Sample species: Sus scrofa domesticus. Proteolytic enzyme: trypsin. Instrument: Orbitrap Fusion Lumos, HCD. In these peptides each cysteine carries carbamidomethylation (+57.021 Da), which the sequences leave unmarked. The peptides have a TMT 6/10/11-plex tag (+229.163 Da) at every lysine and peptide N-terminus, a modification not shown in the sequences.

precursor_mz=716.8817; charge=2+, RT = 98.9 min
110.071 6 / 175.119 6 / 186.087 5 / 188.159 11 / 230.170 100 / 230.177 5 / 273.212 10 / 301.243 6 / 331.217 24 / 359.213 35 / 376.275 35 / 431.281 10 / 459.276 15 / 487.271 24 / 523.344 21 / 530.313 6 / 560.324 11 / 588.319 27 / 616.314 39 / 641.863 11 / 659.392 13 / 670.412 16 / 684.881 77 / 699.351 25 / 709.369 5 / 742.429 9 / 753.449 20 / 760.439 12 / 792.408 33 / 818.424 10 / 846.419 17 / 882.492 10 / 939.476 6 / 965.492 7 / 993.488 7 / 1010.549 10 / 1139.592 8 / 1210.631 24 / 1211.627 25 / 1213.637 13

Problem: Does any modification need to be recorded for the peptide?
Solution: Yes, record oxidation on M4.

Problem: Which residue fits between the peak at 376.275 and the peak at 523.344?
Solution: The distance between the peaks is 147.069, which fits the residue mass of phenylalanine (F), 147.068.

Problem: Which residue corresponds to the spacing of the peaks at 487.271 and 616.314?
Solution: Here the gap is 129.043, a match for glutamate (E) with its residue mass of 129.043.

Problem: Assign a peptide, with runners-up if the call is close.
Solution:
#1 EQEM(ox)FFK - 0.99

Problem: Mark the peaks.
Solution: 230.17 tag ion, 331.22 a1, 359.21 b1, 376.28 y1, 459.28 a2, 487.27 b2, 523.34 y2, 588.32 a3, 616.31 b3, 670.41 y3, 684.88 parent-CH4SO 2+, 699.35 b4-CH4SO, 753.45 y4-CH4SO, 846.42 b5-CH4SO, 882.49 y5-CH4SO, 993.49 b6-CH4SO, 1010.55 y6-CH4SO

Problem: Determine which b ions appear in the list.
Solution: b1, b2 and b3.

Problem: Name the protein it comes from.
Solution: non-specific serine/threonine protein kinase (STK10, A0A0B8RVG3), residues 936 to 942.

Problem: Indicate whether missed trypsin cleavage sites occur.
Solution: The peptide contains none.

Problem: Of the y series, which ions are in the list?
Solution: y1, y2 and y3.